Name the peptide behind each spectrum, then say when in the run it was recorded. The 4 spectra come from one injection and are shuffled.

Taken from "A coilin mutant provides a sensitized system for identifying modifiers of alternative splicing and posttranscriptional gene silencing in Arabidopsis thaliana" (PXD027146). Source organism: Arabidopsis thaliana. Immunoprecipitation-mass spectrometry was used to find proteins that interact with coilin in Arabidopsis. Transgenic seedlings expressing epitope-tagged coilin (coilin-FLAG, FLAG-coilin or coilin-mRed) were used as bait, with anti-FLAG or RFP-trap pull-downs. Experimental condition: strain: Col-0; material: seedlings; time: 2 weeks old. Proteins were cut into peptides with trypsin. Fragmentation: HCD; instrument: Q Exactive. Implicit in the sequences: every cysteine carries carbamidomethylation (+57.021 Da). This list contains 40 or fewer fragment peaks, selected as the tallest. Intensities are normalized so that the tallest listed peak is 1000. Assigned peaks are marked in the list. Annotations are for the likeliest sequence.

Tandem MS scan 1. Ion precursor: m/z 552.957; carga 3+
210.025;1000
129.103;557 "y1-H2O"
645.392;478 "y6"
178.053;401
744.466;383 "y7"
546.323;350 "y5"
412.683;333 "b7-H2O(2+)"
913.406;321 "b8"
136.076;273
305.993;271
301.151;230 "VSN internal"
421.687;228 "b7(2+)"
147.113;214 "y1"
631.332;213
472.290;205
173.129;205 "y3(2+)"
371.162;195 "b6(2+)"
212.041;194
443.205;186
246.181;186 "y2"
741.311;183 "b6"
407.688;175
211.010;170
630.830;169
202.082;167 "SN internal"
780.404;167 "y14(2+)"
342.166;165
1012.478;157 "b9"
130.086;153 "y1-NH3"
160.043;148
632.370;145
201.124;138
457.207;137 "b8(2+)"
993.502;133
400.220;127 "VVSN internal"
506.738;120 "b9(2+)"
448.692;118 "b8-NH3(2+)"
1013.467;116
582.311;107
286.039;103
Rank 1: PDERENTAVVSNVVK (near certain)
RT: 29.7 min

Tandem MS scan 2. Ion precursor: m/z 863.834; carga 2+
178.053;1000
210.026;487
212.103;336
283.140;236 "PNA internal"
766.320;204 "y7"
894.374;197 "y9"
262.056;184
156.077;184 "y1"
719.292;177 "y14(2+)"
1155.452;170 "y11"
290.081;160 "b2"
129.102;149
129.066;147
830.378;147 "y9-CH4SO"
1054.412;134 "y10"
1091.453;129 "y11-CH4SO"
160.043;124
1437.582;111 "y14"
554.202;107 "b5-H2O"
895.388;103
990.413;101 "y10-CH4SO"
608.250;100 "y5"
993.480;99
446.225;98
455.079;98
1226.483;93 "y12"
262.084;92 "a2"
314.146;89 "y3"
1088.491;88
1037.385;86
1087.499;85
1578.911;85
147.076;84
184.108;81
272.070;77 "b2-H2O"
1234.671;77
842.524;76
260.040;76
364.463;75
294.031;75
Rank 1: ECPNATCGAGTFM(ox)ASH (near certain)
RT: 29.8 min

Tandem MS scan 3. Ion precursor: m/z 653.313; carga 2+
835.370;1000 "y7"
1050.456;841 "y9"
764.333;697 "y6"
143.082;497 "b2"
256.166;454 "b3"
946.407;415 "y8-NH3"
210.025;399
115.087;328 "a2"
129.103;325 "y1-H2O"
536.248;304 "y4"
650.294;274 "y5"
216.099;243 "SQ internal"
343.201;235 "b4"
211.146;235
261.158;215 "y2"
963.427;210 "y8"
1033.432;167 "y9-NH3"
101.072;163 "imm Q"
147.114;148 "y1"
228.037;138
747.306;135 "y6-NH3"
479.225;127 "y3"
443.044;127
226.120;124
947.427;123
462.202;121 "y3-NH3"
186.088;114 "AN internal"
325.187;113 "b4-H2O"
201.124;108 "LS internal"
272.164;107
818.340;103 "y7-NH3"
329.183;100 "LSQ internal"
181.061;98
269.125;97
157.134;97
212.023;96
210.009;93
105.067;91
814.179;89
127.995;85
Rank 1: AALSQANNGW(diox)NK (very likely)
RT: 23.5 min

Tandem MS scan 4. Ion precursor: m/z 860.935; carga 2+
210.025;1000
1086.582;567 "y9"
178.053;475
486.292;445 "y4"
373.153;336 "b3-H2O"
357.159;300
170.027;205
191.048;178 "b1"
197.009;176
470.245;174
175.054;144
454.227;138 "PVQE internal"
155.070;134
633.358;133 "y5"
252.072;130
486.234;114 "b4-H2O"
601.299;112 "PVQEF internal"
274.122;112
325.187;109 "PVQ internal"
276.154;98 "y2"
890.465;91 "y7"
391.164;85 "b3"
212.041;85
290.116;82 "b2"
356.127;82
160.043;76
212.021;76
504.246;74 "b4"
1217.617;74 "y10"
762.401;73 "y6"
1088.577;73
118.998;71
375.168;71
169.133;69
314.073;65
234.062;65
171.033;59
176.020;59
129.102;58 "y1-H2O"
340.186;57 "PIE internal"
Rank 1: (carb)-M(ox)VTLMPVQEFPIEK (very likely)
RT: 72.1 min